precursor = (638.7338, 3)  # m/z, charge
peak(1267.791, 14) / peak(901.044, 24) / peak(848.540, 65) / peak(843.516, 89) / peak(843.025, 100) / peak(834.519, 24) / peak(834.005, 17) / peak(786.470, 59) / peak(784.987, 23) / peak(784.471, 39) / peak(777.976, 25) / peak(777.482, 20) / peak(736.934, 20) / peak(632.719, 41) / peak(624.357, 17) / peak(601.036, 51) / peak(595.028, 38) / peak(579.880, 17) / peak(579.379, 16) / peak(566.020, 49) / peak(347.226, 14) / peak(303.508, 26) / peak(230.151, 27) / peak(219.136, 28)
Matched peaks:
219.136 → y2
347.226 → y3
579.379 → y9++
786.470 → y13++
843.025 → y14++
230.151 → b2
784.471 → b13++
848.540 → b14++
777.482 → y13-H2O++
777.976 → y13-NH3++
834.005 → y14-H2O++
834.519 → y14-NH3++
632.719 → prec-H2O+++
579.880 → y9++ isotope
Top hit: TKIVSVERREKIKKSL - probable, 90%
PTMs: none
Molecular formula: C84H156N26O24
Theoretical neutral mass: 1913.1786 Da
Mass error: +0.5 ppm
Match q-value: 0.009
Source protein: Caveolae-associated protein 2 (CAVIN2, O95810)
Location: 260-275
Stretches of unproven order: T1-K2, V4-E7, R8-K13, S15-L16

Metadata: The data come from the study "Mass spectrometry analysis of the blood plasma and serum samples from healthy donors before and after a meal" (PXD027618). Material from Homo sapiens was analysed. Sample details: material: blood serum; clinical group: healthy; extract: endogenous peptides (below 10 kDa ultrafiltrate, C18 desalted). Take into account that no protease digestion was applied to these peptides. Instrument = Q Exactive HF.